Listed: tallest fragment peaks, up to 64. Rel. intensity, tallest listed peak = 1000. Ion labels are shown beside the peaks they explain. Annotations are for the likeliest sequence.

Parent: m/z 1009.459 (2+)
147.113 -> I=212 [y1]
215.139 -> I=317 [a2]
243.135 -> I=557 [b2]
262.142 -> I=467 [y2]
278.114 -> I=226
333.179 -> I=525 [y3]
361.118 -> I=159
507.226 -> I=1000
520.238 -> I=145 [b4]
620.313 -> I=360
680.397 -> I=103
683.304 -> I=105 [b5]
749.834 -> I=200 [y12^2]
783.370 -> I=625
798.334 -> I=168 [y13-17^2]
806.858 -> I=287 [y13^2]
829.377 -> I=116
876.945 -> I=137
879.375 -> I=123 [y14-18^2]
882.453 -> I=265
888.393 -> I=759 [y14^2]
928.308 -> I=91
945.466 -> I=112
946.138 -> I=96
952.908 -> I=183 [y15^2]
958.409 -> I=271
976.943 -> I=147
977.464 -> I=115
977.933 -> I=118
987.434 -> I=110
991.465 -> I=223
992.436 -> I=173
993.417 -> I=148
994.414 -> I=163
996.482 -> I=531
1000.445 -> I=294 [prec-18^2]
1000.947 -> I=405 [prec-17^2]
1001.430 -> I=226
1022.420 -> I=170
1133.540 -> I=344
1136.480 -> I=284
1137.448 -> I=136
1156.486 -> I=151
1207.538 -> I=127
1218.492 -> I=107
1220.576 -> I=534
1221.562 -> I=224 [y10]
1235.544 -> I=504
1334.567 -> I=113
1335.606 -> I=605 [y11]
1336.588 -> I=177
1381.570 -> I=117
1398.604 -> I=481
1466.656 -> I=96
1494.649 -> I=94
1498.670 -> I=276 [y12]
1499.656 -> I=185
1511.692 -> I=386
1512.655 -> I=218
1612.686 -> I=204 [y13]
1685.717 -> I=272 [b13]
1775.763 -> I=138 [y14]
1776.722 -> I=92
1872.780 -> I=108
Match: LEYNYNS[Formyl]HNVYIM[Oxidation]ADK
Assignment confidence: 75%
Other candidates: none in contention
Measured neutral mass: 2016.903 Da

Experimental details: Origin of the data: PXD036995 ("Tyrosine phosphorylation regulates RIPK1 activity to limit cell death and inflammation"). The sample was prepared from Homo sapiens. Sample details: strain: HEK293T; material: cells; genotype: overexpression of Flag-tagged human RIPK1; treatment: anti-Flag pull-down of Flag-RIPK1; extract: anti-Flag immunoprecipitate, in-gel tryptic digest. The proteins had been digested by trypsin. Fragmentation was carried out by HCD, with Orbitrap Fusion as the instrument.